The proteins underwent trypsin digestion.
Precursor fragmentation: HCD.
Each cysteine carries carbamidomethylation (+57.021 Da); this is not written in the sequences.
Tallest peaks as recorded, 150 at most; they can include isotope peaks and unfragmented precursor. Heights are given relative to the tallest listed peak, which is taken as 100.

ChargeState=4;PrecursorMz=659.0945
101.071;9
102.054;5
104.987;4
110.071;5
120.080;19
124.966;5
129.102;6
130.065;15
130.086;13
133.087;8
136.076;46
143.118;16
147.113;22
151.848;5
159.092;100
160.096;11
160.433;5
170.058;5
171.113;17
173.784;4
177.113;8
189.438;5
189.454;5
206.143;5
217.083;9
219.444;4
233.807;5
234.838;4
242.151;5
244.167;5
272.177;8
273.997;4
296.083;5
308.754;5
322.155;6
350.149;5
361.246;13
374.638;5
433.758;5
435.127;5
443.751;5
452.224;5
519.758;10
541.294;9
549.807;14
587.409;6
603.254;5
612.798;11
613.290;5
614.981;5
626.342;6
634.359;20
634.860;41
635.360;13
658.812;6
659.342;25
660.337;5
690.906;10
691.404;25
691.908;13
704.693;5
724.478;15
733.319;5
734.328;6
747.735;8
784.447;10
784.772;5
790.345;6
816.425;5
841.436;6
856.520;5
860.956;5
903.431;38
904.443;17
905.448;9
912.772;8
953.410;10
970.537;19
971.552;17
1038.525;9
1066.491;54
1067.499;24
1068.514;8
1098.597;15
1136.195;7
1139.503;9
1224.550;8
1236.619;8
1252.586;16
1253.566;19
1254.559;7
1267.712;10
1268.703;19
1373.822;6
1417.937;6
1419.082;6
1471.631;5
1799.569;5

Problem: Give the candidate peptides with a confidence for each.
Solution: LGFGRADGEYWLGLQN(deam)MHLLTLK
Probability correct: 95%

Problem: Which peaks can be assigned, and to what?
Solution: y1 (147.113), y3 (361.246), y5 (587.409), y6 (724.478), y8 (970.537), y9 (1098.597), y9^2 (549.807), y11 (1268.703), y11^2 (634.860), y12^2 (691.404), y13^2 (784.447), b2 (171.113), b9 (903.431), b9^2 (452.224), b10 (1066.491), b11 (1252.586), y1-H2O (129.102), y1-NH3 (130.086), y9-NH3^2 (541.294), y11-NH3^2 (626.342), a2 (143.118), int LQ (242.151), int YW-CO (322.155), int YW (350.149), imm. Q (101.071), imm. E (102.054), imm. H (110.071), imm. F (120.080), imm. Y (136.076), imm. W (159.092), imm. W M+1 (160.096), y11^2 M+1 (635.360), y12^2 M+1 (691.908), b10 M+1 (1067.499)

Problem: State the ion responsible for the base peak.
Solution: Identity of m/z 159.092: imm. W - the immonium ion of tryptophan.

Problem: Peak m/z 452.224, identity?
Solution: The ion at m/z 452.224 is b9^2, corresponding to the first 9 residues (LGFGRADGE), charge 2+.

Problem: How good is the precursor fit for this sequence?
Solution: The expected m/z is 659.0941, making the error +0.7 ppm.